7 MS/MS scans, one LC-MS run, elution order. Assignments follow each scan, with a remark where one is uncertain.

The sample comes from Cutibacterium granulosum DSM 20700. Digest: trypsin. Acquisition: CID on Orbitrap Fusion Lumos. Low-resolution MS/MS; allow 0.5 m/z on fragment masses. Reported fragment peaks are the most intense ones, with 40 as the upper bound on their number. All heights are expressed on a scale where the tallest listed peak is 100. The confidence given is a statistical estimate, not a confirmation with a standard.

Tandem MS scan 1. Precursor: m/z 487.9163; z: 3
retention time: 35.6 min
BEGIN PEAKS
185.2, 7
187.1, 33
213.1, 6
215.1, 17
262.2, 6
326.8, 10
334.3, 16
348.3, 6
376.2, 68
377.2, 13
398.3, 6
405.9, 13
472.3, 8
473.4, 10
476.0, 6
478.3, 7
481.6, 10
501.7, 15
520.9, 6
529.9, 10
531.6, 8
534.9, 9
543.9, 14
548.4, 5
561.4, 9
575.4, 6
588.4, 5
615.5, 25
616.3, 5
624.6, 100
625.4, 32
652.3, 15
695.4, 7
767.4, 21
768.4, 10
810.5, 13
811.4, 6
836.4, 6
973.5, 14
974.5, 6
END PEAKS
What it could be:
1. TIEHTIDYLNSR: 0.99
Labelled peaks: 262.2 y2 | 376.2 y3 | 652.3 y5 | 326.8 y5++ | 767.4 y6 | 624.6 y10++ | 215.1 b2 | 695.4 b6 | 348.3 b6++ | 810.5 b7 | 405.9 b7++ | 973.5 b8 | 543.9 b9++ | 472.3 y4-NH3 | 615.5 y10-H2O++ | 478.3 b8-H2O++ | 534.9 b9-H2O++ | 187.1 a2 | 377.2 y3 M+1 | 768.4 y6 M+1 | 811.4 b7 M+1 | 974.5 b8 M+1

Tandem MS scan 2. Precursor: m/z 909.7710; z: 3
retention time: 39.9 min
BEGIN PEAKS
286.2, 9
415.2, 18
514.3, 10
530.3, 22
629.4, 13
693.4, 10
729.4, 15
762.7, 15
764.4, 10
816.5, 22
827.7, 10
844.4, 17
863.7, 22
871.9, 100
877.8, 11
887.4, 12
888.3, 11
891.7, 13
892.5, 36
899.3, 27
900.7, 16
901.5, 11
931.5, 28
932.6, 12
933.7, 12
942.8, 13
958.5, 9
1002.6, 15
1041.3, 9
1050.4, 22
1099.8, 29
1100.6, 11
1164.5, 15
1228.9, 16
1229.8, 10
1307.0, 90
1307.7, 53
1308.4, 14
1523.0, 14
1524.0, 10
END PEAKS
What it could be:
1. FISELEQQPAHDSTAAASSQVEERP: 0.90
Labelled peaks: 530.3 y4 | 629.4 y5 | 844.4 y7 | 931.5 y8 | 1002.6 y9 | 863.7 b16++ | 899.3 b17++ | 942.8 b18++ | 1050.4 b20++ | 1099.8 b21++ | 1164.5 b22++ | 1228.9 b23++ | 1307.0 b24++ | 871.9 b24+++ | 958.5 b8-NH3 | 933.7 b18-H2O++ | 1041.3 b20-H2O++ | 932.6 y8 M+1

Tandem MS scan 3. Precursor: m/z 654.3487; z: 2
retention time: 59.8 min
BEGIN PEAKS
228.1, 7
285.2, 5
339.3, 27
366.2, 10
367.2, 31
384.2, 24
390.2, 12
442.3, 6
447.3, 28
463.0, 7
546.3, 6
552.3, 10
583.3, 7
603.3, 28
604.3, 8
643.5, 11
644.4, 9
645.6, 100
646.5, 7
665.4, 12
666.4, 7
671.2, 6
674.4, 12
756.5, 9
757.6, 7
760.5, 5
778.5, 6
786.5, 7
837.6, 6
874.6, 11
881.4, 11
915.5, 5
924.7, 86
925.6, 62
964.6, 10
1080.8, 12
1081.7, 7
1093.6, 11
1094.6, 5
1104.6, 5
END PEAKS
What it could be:
1. TLEDALLNAYGK: 0.99
Labelled peaks: 367.2 y3 | 552.3 y5 | 665.4 y6 | 778.5 y7 | 390.2 y7++ | 964.6 y9 | 1093.6 y10 | 643.5 b6 | 756.5 b7 | 1104.6 b10 | 760.5 y7-H2O | 645.6 parent-H2O++ | 666.4 y6 M+1 | 1094.6 y10 M+1

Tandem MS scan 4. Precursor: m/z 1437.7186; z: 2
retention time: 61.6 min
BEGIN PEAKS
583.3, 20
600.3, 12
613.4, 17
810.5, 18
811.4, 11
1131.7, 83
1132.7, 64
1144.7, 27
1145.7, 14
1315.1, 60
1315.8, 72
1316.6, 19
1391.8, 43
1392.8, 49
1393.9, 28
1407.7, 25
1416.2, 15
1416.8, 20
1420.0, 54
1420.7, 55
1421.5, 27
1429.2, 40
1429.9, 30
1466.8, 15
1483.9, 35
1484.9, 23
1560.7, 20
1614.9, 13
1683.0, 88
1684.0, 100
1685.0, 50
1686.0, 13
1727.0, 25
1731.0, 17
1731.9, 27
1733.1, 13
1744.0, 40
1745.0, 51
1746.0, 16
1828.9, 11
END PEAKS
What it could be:
1. RPFMVVATQNPIEMEGTYPLPEAQR: 0.90
Labelled peaks: 600.3 y5 | 810.5 y7 | 1131.7 y10 | 1391.8 y12 | 1731.0 y15 | 1144.7 b10 | 1483.9 b13 | 1614.9 b14 | 1744.0 b15 | 583.3 y5-NH3 | 613.4 b5-H2O | 1466.8 b13-NH3 | 1727.0 b15-NH3 | 1429.2 parent-H2O++ | 811.4 y7 M+1 | 1132.7 y10 M+1 | 1145.7 b10 M+1 | 1484.9 b13 M+1 | 1745.0 b15 M+1

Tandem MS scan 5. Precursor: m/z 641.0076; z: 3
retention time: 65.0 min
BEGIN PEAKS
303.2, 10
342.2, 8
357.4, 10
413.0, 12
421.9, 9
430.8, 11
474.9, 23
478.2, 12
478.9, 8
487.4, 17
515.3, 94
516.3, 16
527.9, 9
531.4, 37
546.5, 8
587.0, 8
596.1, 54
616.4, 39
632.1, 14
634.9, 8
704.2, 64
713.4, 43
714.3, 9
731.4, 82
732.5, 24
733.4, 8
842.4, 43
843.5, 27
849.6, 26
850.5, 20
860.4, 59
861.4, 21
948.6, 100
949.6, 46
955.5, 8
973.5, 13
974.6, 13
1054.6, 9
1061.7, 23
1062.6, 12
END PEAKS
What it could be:
1. DVLTHLGLVIEDTPDGAR: 0.90
Labelled peaks: 303.2 y3 | 515.3 y5 | 616.4 y6 | 731.4 y7 | 860.4 y8 | 430.8 y8++ | 973.5 y9 | 487.4 y9++ | 849.6 b8 | 948.6 b9 | 474.9 b9++ | 1061.7 b10 | 531.4 b10++ | 596.1 b11++ | 704.2 b13++ | 713.4 y7-H2O | 842.4 y8-H2O | 955.5 y9-H2O | 1054.6 y10-H2O | 527.9 y10-H2O++ | 587.0 b11-H2O++ | 516.3 y5 M+1 | 714.3 y7-H2O M+1 | 732.5 y7 M+1 | 861.4 y8 M+1 | 949.6 b9 M+1 | 1062.6 b10 M+1

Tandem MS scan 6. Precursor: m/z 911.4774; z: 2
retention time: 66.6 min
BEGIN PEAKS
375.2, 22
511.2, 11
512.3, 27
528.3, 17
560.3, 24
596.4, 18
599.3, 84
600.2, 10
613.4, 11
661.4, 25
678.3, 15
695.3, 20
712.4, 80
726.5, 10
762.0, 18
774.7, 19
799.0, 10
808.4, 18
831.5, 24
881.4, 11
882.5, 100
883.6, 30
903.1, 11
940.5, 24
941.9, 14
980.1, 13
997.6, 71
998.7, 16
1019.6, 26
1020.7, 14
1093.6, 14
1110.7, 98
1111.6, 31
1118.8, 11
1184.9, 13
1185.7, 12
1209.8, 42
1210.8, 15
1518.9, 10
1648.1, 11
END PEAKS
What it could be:
1. AIDANQVIDGLLSHAER: 0.99
Labelled peaks: 375.2 y3 | 512.3 y4 | 599.3 y5 | 882.5 y8 | 997.6 y9 | 1110.7 y10 | 1209.8 y11 | 726.5 y13++ | 762.0 y14++ | 613.4 b6 | 940.5 b9 | 1518.9 b15 | 695.3 b7-NH3 | 808.4 b8-NH3 | 596.4 b6-NH3 or y11-H2O++ | 712.4 y6 or b7 | 1093.6 b11-NH3 or y10-NH3 | 600.2 y5 M+1 | 883.6 y8 M+1 | 998.7 y9 M+1 | 1111.6 y10 M+1 | 1210.8 y11 M+1

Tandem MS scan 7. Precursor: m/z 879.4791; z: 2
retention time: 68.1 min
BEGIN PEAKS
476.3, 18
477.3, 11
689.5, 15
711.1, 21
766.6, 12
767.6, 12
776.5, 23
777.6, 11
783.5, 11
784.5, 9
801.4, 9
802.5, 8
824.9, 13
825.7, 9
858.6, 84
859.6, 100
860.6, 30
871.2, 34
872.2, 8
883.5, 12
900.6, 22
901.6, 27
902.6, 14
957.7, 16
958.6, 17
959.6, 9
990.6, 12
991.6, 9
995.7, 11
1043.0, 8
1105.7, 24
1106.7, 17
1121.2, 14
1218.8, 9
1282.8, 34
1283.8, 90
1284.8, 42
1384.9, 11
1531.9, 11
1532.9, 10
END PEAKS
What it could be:
1. VQFTPDLVPSDIIGTR: 0.60
Labelled peaks: 858.6 y8 | 957.7 y9 | 1282.8 y12 | 476.3 b4 | 801.4 b7 | 900.6 b8 | 783.5 b7-H2O | 883.5 b8-NH3